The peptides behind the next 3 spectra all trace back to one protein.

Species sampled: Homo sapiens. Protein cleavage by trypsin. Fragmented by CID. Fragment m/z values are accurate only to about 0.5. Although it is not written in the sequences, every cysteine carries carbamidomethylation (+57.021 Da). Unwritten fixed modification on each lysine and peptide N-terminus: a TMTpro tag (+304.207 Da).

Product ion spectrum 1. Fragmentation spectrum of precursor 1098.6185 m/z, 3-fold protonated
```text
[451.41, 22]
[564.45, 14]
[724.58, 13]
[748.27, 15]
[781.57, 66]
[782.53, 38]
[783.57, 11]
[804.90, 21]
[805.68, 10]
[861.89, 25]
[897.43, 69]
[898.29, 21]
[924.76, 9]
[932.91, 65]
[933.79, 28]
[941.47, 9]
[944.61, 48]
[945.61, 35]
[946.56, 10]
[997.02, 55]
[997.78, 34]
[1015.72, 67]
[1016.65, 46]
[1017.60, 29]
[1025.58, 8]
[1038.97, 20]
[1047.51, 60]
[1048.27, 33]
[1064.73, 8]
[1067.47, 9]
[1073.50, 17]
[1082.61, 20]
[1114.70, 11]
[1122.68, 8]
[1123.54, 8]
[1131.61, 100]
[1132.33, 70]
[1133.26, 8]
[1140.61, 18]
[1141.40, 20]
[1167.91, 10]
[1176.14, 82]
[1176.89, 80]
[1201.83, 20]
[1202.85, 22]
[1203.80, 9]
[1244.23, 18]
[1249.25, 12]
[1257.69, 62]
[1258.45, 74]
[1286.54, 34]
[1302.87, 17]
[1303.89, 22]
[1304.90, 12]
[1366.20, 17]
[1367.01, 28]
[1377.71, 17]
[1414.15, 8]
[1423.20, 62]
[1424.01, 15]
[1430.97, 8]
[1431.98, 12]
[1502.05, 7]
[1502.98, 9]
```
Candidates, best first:
- DKVLTAEELNAAQTSVAYGCIK (99%)
Peaks accounted for:
1176.14 b17²⁺
897.43 b11²⁺
1015.72 y6
781.57 y4
932.91 b12²⁺
1047.51 b14²⁺
997.02 b13²⁺
944.61 y5
1016.65 y6+i
782.53 y4+i
945.61 y5+i
861.89 b10²⁺
451.41 y1
804.90 b9²⁺
1201.83 y8
1140.61 b16²⁺
1366.20 b20²⁺ or b7
1302.87 y9
748.27 b8²⁺
564.45 y2
724.58 y3
1114.70 y7
1502.98 y11+i
1064.73 b4
1430.97 y10
1502.05 y11

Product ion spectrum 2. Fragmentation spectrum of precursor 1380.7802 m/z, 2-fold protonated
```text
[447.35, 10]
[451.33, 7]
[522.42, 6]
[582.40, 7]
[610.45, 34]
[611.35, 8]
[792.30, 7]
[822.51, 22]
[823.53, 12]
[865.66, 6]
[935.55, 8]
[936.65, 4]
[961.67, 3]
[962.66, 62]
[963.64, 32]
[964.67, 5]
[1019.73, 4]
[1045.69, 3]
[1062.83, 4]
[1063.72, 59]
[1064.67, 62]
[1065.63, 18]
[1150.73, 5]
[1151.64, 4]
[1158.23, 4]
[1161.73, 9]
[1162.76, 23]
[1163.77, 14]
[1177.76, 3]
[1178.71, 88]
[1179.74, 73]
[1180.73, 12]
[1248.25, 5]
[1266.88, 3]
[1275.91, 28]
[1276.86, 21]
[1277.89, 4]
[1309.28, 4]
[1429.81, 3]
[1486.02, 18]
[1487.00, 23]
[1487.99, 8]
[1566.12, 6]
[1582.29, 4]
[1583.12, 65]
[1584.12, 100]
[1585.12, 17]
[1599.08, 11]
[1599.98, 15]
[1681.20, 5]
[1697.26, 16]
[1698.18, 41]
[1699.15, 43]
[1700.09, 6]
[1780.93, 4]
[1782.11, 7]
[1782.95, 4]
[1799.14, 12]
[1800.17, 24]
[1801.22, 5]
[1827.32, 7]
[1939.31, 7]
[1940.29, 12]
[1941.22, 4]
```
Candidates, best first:
- AAYPDLENPPLLVTPSQQAK (99%)
Peaks accounted for:
1178.71 b8
1179.74 b8+i
1583.12 y12
1064.67 b7
962.66 y6
1063.72 y7
1699.15 b13+i
1698.18 b13
610.45 b3
963.64 y6+i
1275.91 y9
1162.76 y8
822.51 b5
1276.86 y9+i
1486.02 y11
1065.63 b7+i
1697.26 y13
1163.77 y8+i
823.53 b5+i
1799.14 b14
1599.08 b12
447.35 b2
1161.73 b8-NH3
611.35 b3+i
935.55 b6
451.33 y1
1939.31 y15
1782.11 b14-NH3
792.30 y12²⁺
582.40 a3
865.66 y5
1566.12 y12-NH3
522.42 y2
1150.73 a8
936.65 b6+i
1782.95 b14-NH3+i
1045.69 y7-H2O

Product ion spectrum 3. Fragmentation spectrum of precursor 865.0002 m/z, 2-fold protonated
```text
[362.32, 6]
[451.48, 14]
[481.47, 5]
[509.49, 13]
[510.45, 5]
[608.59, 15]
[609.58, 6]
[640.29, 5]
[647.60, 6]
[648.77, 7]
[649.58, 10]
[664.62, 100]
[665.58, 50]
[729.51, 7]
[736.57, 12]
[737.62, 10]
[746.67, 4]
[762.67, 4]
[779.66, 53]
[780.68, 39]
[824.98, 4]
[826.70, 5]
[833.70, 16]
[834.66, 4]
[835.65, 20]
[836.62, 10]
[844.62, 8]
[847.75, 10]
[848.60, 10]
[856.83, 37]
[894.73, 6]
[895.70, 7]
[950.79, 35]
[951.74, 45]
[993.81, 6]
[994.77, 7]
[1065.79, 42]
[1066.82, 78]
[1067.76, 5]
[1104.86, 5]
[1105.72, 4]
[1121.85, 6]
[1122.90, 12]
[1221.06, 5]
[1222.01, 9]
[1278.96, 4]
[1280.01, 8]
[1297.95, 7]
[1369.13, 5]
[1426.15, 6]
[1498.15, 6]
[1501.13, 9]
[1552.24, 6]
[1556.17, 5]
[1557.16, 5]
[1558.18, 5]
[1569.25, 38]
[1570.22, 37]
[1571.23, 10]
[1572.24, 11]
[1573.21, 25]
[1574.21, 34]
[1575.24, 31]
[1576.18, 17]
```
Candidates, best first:
- GFVQVDDGRK (99%)
Peaks accounted for:
664.62 y3
779.66 y4
665.58 y3+i
1065.79 b7
950.79 b6
835.65 b5
608.59 b3
451.48 y1
509.49 b2
736.57 b4
1122.90 b8
836.62 b5+i
894.73 y5
993.81 y6
609.58 b3+i
647.60 y3-NH3
362.32 b1
1121.85 y7
510.45 b2+i
481.47 a2
1278.96 b9
762.67 y4-NH3

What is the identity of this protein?
Arginine--tRNA ligase, cytoplasmic (RARS1, P54136).

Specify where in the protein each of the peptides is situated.
AAYPDLENPPLLVTPSQQAK (90-109), GFVQVDDGRK (353-362), DKVLTAEELNAAQTSVAYGCIK (483-504).

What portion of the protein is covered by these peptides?
Coverage = 52/660 residues = 8%.